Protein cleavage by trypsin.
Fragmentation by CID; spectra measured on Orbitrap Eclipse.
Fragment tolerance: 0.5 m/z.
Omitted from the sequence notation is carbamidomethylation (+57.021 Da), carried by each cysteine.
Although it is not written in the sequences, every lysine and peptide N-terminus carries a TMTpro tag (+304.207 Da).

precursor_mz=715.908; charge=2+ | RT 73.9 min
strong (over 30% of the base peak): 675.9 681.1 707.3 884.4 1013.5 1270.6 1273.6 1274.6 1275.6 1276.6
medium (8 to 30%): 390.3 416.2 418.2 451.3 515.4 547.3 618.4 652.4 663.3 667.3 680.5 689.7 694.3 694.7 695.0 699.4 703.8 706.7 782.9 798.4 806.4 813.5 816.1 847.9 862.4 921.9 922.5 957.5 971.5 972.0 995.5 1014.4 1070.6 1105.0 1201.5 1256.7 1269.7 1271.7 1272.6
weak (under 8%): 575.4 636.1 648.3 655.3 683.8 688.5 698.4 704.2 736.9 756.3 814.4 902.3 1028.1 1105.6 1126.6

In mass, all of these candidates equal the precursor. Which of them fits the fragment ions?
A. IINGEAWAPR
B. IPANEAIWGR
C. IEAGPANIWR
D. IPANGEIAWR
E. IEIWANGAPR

C.

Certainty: confident
Annotated peaks: 756.3 y(6), 813.5 y(7) +G, 884.4 y(8) +A, 1013.5 y(9) +E, 418.2 b(1) +I, 547.3 b(2) +E, 618.4 b(3) +A, 957.5 b(7), 1070.6 b(8) +I, 1256.7 b(9) +W, 995.5 y(9)-H2O, 390.3 a(1), 707.3 p-H2O 2+, 814.4 y(7) iso1, 1014.4 y(9) iso1